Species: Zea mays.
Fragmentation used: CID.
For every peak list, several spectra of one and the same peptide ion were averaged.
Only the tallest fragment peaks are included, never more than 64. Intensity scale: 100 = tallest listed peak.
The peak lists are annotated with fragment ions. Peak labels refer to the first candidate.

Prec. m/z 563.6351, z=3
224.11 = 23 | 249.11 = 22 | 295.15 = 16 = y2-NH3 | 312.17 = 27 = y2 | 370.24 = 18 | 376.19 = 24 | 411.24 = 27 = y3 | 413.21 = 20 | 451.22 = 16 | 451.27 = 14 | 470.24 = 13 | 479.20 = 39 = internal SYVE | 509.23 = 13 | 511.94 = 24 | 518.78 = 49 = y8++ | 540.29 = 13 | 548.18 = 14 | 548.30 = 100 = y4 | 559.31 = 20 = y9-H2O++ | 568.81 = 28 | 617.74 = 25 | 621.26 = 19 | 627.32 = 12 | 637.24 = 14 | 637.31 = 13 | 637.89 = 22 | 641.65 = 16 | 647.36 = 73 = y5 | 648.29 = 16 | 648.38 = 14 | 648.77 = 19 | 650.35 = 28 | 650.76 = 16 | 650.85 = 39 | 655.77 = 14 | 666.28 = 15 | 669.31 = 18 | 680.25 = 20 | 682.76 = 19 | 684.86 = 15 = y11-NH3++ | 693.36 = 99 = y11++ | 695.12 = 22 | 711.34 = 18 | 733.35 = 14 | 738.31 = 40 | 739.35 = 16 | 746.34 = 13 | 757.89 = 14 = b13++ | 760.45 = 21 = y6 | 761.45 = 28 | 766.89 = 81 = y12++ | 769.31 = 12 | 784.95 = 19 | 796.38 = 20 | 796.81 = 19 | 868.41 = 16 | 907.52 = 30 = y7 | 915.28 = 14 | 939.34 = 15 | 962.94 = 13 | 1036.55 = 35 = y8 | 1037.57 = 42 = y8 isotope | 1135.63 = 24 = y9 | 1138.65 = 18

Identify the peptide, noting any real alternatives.
* GVFSYVEFLVHVHR	99%

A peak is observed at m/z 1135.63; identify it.
m/z 1135.63 is labelled y9, which refers to the last 9 residues (VEFLVHVHR), charge 1+.

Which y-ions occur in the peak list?
y2, y3, y4, y5, y6, y7, y8, y9, y11 and y12.